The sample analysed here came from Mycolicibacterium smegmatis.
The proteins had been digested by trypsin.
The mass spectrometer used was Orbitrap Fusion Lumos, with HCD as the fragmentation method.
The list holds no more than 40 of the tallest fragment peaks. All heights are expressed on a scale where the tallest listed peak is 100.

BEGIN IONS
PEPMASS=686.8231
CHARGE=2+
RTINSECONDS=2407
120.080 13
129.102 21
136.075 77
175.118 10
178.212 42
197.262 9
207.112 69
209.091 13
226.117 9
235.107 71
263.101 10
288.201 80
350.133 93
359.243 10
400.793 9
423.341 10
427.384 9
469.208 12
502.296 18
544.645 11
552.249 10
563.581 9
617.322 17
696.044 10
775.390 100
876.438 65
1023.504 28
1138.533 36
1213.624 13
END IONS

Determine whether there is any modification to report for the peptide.
No, there is none to report.

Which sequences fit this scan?
YADFTSADVDIR
Conf.: high

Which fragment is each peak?
175.118,y1+ +R
288.201,y2+ +I
502.296,y4+ +VD
617.322,y5+ +D
775.390,y7+ +SA
876.438,y8+ +T
1023.504,y9+ +F
1138.533,y10+ +D
235.107,b2+ +YA
350.133,b3+ +D
207.112,a2+
263.101,DF internal
120.080,imm(F)
136.075,imm(Y)

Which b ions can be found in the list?
b2 and b3.

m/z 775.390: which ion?
m/z 775.390 is labelled y7+, which refers to the last 7 residues (SADVDIR), charge 1+.

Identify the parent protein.
DUF1707 domain-containing protein (MSMEG_5505, A0R3K5), residues 115 to 126.

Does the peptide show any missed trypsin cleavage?
No missed sites.